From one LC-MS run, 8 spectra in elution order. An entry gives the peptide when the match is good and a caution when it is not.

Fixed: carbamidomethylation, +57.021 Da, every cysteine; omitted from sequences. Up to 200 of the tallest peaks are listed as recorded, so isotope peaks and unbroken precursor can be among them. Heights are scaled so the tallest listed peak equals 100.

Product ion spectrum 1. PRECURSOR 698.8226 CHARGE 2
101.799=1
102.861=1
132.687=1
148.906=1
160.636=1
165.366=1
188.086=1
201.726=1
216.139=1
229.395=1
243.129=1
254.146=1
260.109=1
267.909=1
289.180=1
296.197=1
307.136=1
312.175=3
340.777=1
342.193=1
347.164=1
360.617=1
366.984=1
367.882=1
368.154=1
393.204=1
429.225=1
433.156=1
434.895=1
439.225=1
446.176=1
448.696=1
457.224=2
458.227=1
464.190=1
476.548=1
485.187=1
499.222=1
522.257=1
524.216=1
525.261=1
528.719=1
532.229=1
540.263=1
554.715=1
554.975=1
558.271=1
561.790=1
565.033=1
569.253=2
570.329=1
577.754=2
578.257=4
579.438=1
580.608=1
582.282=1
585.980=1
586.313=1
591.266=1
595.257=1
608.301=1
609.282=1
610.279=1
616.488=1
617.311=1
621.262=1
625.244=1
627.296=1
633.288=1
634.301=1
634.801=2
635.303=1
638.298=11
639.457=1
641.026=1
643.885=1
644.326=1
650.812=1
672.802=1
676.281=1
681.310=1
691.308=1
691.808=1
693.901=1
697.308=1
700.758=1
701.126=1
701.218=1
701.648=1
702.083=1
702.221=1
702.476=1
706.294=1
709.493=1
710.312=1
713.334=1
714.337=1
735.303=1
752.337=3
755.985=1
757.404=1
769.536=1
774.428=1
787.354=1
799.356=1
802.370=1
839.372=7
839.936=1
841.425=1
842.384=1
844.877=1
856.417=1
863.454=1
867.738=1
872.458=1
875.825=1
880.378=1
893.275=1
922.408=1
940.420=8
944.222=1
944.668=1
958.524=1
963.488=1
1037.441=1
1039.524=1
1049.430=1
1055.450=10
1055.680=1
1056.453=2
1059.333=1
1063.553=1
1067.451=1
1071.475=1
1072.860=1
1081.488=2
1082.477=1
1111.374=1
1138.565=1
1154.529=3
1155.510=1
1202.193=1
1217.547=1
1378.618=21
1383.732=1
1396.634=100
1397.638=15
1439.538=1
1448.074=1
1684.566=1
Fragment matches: 243.13 b2, 312.18 y2, 368.15 y6-NH3++, 457.22 b4, 458.23 b4 13C, 524.22 y4-NH3, 540.26 b5-H2O, 558.27 b5, 569.25 y10-NH3++, 577.75 y10++, 621.26 y5-NH3, 627.30 b6-H2O, 634.30 y11++, 638.30 y5, 735.30 y6-NH3, 752.34 y6, 839.37 y7, 922.41 y8-H2O, 940.42 y8, 1037.44 y9-H2O, 1055.45 y9, 1056.45 y9 13C, 1067.45 b10-H2O, 1154.53 y10, 1396.63 parent, 1397.64 parent 13C
Proposed peptide: ELVDTSNPNDHR (prob. 0.99)
From protein: RING-type domain-containing protein (PDIGIT_LOCUS3517, A0A9W4U6S7) | Taxon: Periconia digitata | Termini: one end was not made by the enzyme | Stretches of unproven order: P8-D10, H11-R12

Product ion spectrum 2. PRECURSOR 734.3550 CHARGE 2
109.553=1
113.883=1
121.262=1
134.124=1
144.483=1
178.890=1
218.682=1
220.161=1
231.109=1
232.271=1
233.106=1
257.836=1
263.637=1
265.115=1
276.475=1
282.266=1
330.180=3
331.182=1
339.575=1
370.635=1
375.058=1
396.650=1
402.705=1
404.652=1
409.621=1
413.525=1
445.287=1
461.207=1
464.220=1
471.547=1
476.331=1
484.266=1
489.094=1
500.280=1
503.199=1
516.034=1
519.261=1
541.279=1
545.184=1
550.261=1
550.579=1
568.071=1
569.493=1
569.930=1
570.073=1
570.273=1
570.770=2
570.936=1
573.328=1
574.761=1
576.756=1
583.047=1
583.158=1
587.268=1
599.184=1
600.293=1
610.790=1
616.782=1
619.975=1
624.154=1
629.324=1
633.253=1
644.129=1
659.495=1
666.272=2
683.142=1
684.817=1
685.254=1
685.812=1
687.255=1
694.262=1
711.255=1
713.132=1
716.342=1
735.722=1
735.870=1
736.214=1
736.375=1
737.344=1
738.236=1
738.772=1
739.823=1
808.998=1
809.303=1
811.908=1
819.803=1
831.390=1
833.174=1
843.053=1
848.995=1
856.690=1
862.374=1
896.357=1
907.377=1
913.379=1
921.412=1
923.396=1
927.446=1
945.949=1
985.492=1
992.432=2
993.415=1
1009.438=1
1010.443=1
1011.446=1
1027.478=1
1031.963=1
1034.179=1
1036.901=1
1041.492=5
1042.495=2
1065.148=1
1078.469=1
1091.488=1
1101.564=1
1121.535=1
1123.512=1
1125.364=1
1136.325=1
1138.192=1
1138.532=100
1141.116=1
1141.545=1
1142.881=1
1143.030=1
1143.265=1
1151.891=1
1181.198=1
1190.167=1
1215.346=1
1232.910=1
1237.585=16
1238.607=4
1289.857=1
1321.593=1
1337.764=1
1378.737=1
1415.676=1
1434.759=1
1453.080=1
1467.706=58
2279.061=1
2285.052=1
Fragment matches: 330.18 b3, 331.18 b3 13C, 464.22 y9++, 484.27 b5, 541.28 b6, 573.33 y6, 610.79 y13-NH3++, 616.78 b13-H2O++, 684.82 y14++, 716.34 y7-NH3, 927.45 y9, 1041.49 y11, 1042.50 y11 13C, 1121.54 y12-NH3, 1138.53 y12, 1321.59 b14
Proposed peptide: VMVPGGGHCGANIAK (prob. 0.50)

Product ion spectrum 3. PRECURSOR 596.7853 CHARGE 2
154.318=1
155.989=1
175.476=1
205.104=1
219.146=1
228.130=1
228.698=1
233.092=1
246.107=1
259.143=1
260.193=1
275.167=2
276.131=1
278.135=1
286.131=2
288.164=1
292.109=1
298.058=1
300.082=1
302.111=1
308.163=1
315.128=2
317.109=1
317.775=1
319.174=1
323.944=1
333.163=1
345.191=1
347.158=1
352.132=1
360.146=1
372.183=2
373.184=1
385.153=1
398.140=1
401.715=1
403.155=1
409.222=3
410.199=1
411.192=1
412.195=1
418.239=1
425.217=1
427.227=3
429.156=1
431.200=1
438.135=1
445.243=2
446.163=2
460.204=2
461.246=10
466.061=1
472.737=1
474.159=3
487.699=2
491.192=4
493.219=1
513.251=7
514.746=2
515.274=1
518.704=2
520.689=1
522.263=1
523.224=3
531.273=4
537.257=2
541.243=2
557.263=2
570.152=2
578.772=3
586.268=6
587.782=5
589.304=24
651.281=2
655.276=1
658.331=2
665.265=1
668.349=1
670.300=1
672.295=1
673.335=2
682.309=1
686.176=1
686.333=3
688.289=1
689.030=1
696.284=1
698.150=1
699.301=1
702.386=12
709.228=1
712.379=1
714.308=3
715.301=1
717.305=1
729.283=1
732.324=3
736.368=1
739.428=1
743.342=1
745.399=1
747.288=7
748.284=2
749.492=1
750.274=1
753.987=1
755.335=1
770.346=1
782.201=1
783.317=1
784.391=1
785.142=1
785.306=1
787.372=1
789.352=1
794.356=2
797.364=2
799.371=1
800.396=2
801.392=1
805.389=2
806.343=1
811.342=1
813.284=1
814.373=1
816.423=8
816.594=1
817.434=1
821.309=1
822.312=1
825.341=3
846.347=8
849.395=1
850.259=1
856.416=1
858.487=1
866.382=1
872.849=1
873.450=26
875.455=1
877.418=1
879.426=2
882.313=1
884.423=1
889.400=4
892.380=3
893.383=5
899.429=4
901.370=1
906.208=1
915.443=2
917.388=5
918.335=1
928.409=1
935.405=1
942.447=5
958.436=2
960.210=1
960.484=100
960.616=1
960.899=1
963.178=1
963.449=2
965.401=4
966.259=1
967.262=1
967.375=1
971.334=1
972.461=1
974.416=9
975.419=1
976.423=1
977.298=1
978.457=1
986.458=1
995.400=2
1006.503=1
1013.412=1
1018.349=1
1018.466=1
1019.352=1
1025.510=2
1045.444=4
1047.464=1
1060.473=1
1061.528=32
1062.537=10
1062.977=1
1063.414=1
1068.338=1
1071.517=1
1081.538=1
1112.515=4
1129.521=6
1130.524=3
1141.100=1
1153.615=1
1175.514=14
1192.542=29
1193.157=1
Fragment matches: 228.13 int. NI, 233.09 b2, 246.11 int. TSG, 275.17 y2, 302.11 b3-H2O, 360.15 int. TSGN, 372.18 int. SGNI, 373.18 int. SGNI 13C, 461.25 y3, 474.16 b5-NH3, 491.19 b5, 522.26 y10-H2O++, 531.27 y10++, 586.27 b6-H2O, 587.78 parent-H2O++, 589.30 y5, 702.39 y6, 714.31 b8-H2O, 715.30 b8-NH3, 732.32 b8, 816.42 y7, 856.42 y8-NH3, 873.45 y8, 901.37 b9-NH3, 960.48 y9, 1061.53 y10, 1062.54 y10 13C
Proposed peptide: MTSGNIGAWQK (prob. 0.99)
From protein: Acetyltransferase component of pyruvate dehydrogenase complex (PDIGIT_LOCUS283, A0A9W4U2Q0) | Taxon: Periconia digitata | Termini: one end was not made by the enzyme | Stretches of unproven order: G7-A8, Q10-K11

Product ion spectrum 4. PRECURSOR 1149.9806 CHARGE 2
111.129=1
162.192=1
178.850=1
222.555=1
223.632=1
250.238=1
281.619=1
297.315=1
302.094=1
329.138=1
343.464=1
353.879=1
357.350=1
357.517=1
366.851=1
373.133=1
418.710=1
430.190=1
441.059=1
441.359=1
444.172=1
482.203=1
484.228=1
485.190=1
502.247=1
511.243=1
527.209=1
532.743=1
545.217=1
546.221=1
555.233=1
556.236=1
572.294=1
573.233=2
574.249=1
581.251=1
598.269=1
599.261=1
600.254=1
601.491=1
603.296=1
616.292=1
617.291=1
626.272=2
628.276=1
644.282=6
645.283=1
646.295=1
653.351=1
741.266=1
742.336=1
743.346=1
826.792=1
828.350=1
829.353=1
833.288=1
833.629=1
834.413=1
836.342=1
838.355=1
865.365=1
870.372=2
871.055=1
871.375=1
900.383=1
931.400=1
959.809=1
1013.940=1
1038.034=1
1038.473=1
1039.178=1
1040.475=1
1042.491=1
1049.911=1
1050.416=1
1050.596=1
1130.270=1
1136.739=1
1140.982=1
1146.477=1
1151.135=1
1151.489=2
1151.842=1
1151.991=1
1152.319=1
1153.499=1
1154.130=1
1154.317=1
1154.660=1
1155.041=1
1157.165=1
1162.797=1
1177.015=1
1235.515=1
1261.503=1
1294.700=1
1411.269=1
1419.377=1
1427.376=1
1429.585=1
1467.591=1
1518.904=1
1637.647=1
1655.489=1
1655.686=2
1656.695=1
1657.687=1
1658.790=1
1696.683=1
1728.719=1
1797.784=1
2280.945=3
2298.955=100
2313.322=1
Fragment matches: 484.23 y4-H2O, 502.25 y4, 555.23 b6-H2O, 603.30 y5, 616.29 a7, 617.29 a7 13C, 626.27 b7-H2O, 644.28 b7, 645.28 b7 13C, 828.35 y15++, 870.37 b9, 871.38 b9 13C, 1038.47 b11, 1049.91 y20++, 1140.98 parent-H2O++, 1146.48 y10, 1153.50 b12, 1261.50 y11, 1429.59 y13, 1637.65 y15-H2O, 1655.69 y15, 1656.70 y15 13C, 1657.69 y15 13C2, 1696.68 b17, 1797.78 y17, 2298.96 parent
Proposed peptide: TVDADAAPEPADPTDDDTPEEK (prob. 0.60)

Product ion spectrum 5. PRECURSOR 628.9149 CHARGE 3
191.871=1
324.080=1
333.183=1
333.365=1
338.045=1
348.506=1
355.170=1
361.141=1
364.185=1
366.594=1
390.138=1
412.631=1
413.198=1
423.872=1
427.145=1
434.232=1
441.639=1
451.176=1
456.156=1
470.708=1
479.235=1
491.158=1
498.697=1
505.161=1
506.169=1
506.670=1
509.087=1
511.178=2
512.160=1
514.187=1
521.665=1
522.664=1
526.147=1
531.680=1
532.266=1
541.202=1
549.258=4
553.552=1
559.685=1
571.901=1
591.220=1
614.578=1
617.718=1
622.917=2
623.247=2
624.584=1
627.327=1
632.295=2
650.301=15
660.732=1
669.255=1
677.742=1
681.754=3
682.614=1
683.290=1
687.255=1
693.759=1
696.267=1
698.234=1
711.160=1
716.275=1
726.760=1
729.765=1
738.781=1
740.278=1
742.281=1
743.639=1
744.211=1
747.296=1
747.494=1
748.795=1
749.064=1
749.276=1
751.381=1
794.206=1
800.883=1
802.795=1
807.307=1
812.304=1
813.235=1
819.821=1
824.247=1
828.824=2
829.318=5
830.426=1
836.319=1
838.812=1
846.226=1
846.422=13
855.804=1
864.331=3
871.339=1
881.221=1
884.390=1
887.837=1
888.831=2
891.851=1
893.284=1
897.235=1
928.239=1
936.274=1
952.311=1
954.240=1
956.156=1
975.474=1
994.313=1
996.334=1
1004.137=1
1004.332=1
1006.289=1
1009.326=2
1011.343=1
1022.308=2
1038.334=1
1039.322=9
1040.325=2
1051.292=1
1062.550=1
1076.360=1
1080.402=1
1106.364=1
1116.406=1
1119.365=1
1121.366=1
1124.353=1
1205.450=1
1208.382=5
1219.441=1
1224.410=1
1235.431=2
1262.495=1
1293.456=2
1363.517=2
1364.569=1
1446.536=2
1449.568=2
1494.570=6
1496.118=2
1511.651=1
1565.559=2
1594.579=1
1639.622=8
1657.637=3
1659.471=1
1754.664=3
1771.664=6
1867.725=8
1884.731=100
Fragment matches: 333.18 y3, 364.19 a3, 413.20 int. PVTD, 434.23 y4, 549.26 y5, 591.22 y15+++, 622.92 parent-H2O+++, 623.25 parent-NH3+++, 632.30 y6-H2O, 650.30 y6, 738.78 y13-NH3++, 747.30 y13++, 819.82 y14-H2O++, 828.82 y14++, 846.42 y8, 1011.34 y9-NH3, 1022.31 b8-NH3, 1039.32 b8, 1040.33 b8 13C, 1235.43 b10, 1639.62 y14-NH3, 1754.66 y15-NH3, 1771.66 y15, 1884.73 parent
Proposed peptide: LDYSYQSEPVTDTASR with an iron(III) ion in place of three protons (+52.911 Da); the site is not settled (prob. 0.40)

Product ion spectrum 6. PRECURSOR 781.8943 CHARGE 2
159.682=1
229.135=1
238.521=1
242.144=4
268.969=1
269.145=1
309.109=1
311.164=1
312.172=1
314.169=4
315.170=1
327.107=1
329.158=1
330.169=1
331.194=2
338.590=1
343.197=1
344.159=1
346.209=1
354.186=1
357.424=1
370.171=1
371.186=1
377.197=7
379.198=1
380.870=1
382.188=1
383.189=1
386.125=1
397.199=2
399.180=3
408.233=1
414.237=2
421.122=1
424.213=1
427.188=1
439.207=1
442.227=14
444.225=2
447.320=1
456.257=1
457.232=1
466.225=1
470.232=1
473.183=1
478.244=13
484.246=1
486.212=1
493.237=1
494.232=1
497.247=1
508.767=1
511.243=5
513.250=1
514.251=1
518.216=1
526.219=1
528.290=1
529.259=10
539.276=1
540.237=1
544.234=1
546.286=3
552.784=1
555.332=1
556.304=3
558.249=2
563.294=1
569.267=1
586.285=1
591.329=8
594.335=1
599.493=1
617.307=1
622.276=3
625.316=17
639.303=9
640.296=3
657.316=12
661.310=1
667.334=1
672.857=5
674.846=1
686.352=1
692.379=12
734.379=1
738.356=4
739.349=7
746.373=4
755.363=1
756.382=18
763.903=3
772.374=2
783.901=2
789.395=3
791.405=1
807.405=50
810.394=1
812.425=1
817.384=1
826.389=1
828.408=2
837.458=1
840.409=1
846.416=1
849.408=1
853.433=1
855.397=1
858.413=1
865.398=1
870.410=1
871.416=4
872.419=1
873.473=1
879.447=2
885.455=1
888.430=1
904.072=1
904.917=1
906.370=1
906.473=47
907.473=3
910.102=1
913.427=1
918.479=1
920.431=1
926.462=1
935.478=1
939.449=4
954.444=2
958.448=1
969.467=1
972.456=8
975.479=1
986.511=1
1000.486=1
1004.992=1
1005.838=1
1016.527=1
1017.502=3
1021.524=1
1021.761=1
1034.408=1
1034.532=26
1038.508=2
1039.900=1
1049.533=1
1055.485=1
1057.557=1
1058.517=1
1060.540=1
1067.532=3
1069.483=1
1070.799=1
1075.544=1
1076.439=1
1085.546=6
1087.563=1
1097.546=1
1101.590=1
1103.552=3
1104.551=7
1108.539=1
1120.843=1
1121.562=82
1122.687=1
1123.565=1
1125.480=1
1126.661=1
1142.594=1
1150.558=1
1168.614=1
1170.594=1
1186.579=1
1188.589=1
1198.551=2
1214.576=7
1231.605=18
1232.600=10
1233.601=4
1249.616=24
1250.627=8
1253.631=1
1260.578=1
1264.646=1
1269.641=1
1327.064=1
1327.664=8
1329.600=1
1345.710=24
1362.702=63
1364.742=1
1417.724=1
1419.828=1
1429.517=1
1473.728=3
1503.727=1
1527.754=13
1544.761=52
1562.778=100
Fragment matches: 314.17 b3, 315.17 b3 13C, 377.20 y3, 424.21 b4-H2O, 442.23 b4, 478.24 y4, 508.77 y9-H2O++, 511.24 b5-H2O, 529.26 b5, 591.33 y5, 625.32 y11++, 639.30 b6-H2O, 640.30 b6-NH3, 657.32 b6, 672.86 y12-H2O++, 692.38 y6, 739.35 b7-NH3, 746.37 y13++, 756.38 b7, 789.40 y7-H2O, 807.41 y7, 871.42 b8, 872.42 b8 13C, 906.47 y8, 907.47 y8 13C, 954.44 b9-H2O, 972.46 b9, 1016.53 y9-H2O, 1017.50 y9-NH3, 1034.53 y9, 1067.53 b10-H2O, 1085.55 b10, 1103.55 y10-H2O, 1121.56 y10, 1186.58 b11, 1231.61 y11-H2O, 1232.60 y11-H2O 13C, 1233.60 y11-H2O 13C2, 1249.62 y11, 1250.63 y11 13C, 1269.64 b12-H2O, 1362.70 y12, 1473.73 y13-H2O, 1562.78 parent
Proposed peptide: AELQSQVDTLTTEK (prob. 0.99)
From protein: Uncharacterized protein (PDIGIT_LOCUS7175, A0A9W4UFV2) | Taxon: Periconia digitata | Termini: one end was not made by the enzyme | Stretches of unproven order: T12-K14

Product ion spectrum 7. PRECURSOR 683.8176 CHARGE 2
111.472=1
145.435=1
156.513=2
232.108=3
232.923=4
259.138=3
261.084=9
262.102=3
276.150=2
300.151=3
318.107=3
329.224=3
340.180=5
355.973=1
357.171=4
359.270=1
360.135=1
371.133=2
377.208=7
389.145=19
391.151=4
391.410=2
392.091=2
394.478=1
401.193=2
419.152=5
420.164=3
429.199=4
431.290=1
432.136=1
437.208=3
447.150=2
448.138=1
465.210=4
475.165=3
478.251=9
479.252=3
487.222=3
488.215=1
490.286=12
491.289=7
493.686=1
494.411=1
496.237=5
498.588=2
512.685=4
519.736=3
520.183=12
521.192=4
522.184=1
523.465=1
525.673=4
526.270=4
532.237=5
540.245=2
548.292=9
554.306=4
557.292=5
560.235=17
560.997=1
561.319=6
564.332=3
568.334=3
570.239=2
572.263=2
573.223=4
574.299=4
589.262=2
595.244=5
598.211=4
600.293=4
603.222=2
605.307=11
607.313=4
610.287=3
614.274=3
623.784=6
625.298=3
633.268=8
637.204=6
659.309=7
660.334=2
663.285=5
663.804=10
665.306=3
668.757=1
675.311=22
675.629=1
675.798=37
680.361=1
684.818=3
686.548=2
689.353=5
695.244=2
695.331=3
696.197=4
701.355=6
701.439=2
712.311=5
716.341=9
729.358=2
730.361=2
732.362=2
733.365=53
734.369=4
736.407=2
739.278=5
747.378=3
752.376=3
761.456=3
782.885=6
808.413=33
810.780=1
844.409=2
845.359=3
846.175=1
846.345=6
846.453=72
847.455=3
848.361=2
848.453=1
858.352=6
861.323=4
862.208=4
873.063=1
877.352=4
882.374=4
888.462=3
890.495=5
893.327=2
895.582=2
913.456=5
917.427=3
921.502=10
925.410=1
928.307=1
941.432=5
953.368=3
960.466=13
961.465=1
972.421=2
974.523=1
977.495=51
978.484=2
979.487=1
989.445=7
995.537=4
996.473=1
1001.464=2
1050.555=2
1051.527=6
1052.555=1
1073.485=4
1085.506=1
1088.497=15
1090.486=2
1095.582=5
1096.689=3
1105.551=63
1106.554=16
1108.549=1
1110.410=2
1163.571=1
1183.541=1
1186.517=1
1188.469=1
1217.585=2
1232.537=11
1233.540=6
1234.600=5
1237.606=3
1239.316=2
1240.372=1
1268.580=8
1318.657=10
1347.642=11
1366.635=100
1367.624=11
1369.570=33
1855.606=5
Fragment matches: 261.08 b2, 276.15 y2, 371.13 b3-H2O, 377.21 y3, 389.15 b3, 488.22 int. MLQD, 490.29 y4, 491.29 y4 13C, 520.18 b4, 605.31 y5, 633.27 b5, 716.34 y6-NH3, 733.37 y6, 734.37 y6 13C, 846.45 y7, 847.46 y7 13C, 848.45 y7 13C2, 858.35 b7-H2O, 960.47 y8-NH3, 961.47 y8-NH3 13C, 972.42 b8-NH3, 977.50 y8, 989.45 b8, 1073.49 b9-NH3, 1090.49 b9, 1105.55 y9, 1106.55 y9 13C, 1217.59 y10-NH3, 1234.60 y10
Proposed peptide: MEQMLQDLTEK isolated at M+1 (prob. 0.99)
From protein: Zn(2)-C6 fungal-type domain-containing protein (PDIGIT_LOCUS4950, A0A9W4UBG1) | Taxon: Periconia digitata | Stretches of unproven order: E10-K11

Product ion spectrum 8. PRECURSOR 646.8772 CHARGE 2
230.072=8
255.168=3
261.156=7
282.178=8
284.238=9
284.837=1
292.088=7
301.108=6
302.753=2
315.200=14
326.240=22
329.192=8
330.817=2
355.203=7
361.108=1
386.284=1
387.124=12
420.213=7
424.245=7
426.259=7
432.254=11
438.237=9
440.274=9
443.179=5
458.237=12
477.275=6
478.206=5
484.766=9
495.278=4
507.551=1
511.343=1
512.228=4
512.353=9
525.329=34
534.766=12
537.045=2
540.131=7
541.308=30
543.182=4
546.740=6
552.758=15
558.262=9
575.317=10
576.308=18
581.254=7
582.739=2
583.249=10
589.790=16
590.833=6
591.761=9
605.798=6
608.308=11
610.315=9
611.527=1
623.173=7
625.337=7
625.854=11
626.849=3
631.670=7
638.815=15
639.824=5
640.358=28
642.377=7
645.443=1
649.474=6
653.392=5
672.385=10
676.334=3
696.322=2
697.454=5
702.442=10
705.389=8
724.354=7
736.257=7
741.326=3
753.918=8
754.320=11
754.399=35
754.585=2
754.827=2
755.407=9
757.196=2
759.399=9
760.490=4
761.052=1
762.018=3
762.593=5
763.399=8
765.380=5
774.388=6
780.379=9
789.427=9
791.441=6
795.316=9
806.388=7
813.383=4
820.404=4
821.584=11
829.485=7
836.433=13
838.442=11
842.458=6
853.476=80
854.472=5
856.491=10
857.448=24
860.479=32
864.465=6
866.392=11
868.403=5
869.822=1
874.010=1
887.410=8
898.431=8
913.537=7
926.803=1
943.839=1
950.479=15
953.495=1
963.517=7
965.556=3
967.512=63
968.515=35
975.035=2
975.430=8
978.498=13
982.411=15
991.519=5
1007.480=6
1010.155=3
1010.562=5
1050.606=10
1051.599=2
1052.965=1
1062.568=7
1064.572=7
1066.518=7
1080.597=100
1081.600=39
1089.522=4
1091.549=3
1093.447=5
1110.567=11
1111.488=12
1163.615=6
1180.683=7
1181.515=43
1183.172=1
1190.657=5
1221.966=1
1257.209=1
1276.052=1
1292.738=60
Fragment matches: 282.18 int. PLA, 315.20 y3, 326.24 b3, 525.33 y5, 640.36 y6, 653.39 b6, 754.40 y7, 755.41 y7 13C, 836.43 y8-NH3, 853.48 y8, 854.47 y8 13C, 950.48 y9-NH3, 967.51 y9, 968.52 y9 13C, 1062.57 y10-H2O, 1080.60 y10, 1081.60 y10 13C, 1292.74 parent
Proposed peptide: IVINVNDPLAPK (prob. 0.99)
From protein: Inorganic pyrophosphatase (PDIGIT_LOCUS2079, A0A9W4U635) | Taxon: Periconia digitata | Termini: one end was not made by the enzyme | Stretches of unproven order: I1-V2, P8-L9, A10-K12

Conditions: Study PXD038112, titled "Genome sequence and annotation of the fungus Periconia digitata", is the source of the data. The sample derives from Periconia digitata. Experimental condition: strain: Y3 (CNCM I-4278); material: mycelium. The digesting enzyme was trypsin. Acquisition instrument: timsTOF Pro.